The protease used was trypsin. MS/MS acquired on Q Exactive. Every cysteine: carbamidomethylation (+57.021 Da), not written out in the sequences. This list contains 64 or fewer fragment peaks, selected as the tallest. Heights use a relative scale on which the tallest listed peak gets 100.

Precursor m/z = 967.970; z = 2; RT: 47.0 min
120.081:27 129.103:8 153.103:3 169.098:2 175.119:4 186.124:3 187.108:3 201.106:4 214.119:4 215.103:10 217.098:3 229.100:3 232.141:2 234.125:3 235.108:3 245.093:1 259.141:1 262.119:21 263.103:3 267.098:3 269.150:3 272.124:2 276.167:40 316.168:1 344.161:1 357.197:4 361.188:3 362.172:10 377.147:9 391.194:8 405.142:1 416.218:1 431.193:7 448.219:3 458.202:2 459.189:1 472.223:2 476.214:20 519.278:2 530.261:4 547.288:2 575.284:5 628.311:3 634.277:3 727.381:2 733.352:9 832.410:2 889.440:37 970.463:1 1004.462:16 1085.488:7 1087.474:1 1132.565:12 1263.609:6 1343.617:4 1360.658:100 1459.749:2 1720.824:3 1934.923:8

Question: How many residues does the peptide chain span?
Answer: Number of residues: 17.

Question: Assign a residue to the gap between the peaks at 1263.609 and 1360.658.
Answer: Difference 97.049, in line with proline (P) (residue mass 97.053).

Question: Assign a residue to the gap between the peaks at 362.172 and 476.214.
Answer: The peaks are 114.042 apart, matching asparagine (N) with residue mass 114.043.

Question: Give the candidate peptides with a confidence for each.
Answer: VDFNVPMKDGVVQDDTR
Est. probability: 0.99

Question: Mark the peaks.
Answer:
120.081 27 imm(F)
129.103 8 unassigned
153.103 3 unassigned
169.098 2 unassigned
175.119 4 y1
186.124 3 internal NV-28
187.108 3 a2
201.106 4 internal PM-28
214.119 4 internal NV
215.103 10 b2
217.098 3 unassigned
229.100 3 internal PM
232.141 2 unassigned
234.125 3 internal FN-28
235.108 3 internal DF-28
245.093 1 unassigned
259.141 1 y2-17
262.119 21 internal FN
263.103 3 internal DF
267.098 3 unassigned
269.150 3 unassigned
272.124 2 internal DGV
276.167 40 y2
316.168 1 unassigned
344.161 1 b3-18
357.197 4 internal PMK
361.188 3 internal FNV
362.172 10 b3
377.147 9 internal DFN
391.194 8 y3
405.142 1 unassigned
416.218 1 unassigned
431.193 7 unassigned
448.219 3 a4
458.202 2 b4-18
459.189 1 b4-17
472.223 2 internal PMKD
476.214 20 b4
519.278 2 unassigned
530.261 4 unassigned
547.288 2 a5
575.284 5 b5
628.311 3 internal PMKDGV
634.277 3 y5
727.381 2 unassigned
733.352 9 y6
832.410 2 y7
889.440 37 y8
970.463 1 unassigned
1004.462 16 y9
1085.488 7 unassigned
1087.474 1 unassigned
1132.565 12 y10
1263.609 6 y11
1343.617 4 y12-17
1360.658 100 y12
1459.749 2 unassigned
1720.824 3 y15
1934.923 8 prec

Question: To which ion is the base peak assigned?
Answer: The signal at m/z 1360.658 is annotated y12: the last 12 residues (PMKDGVVQDDTR), charge 1+.

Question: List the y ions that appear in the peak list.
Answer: y1, y2, y3, y5, y6, y7, y8, y9, y10, y11, y12 and y15.

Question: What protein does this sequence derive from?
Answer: Phosphoglycerate kinase (pgk, A0A0B7GTT2, Treponema phagedenis), residues 19 to 35 (other genes whose proteins hold it: 2).